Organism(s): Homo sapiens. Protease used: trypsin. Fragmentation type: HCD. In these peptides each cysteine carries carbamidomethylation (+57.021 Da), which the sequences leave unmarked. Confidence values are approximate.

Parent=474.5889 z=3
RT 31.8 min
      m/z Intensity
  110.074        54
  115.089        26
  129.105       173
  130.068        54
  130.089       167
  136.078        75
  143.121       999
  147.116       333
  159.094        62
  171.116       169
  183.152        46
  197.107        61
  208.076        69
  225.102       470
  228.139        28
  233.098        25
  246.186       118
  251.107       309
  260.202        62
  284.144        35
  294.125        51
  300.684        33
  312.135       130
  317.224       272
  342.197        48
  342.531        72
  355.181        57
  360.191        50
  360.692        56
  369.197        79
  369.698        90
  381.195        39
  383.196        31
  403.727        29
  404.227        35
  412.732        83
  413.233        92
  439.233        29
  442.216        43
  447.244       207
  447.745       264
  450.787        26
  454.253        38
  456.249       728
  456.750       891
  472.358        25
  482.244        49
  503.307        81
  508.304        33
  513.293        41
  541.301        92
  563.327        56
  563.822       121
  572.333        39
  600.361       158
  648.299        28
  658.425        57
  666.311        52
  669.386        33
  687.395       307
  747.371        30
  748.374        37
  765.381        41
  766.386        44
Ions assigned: y1 = 147.116, y2 = 246.186, y3 = 317.224, y4 = 503.307, y5 = 600.361, y5(2+) = 300.684, y6 = 687.395, y7(2+) = 412.732, y8(2+) = 456.249, y10(2+) = 541.301, y1-H2O = 129.105, y1-NH3 = 130.089, y6-H2O = 669.386, y7-H2O(2+) = 403.727, y8-H2O(2+) = 447.244, b4-NH3 = 381.195, internal-SHS-H2O = 294.125, internal-SHS = 312.135, internal-PWA = 355.181, internal-SPWA = 442.216, internal-PWAV = 454.253, imm H = 110.074, imm W = 159.094
Best candidate: SPRGLSHSPWAVK
Confidence: 99%
Alternatives: -
Mods: none
Elemental formula: C64H100N20O17
Monoisotopic mass: 1420.7575 Da
Mass error: -8.9 ppm
Matched intensity: 40%
Protein match: Lymphokine-activated killer T-cell-originated protein kinase (PBK, Q96KB5)
Position in protein: 52-64
Taxon: Homo sapiens
Order not fixed by the main ion series: S1-R3, G4-L5